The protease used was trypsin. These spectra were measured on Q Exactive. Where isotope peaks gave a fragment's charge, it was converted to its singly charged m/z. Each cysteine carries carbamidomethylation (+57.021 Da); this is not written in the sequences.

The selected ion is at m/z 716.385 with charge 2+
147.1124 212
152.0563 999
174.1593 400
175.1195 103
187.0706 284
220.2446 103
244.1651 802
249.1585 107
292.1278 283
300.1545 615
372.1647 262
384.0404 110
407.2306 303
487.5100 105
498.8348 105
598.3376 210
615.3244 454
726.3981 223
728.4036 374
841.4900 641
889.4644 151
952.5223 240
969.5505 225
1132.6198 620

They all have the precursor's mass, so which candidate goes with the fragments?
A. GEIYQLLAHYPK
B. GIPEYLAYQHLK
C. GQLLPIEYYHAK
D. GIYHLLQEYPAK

(A)

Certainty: 0.99
Fragment assignments: y2 at 244.1651; y7 at 841.4900; y9 at 1132.6198; b3 at 300.1545; y5 at 615.3244; y6 at 728.4036; y3 at 407.2306; b2 at 187.0706; internal-YQ at 292.1278; internal-AHY at 372.1647; y8-NH3 at 952.5223; y8 at 969.5505; y1 at 147.1124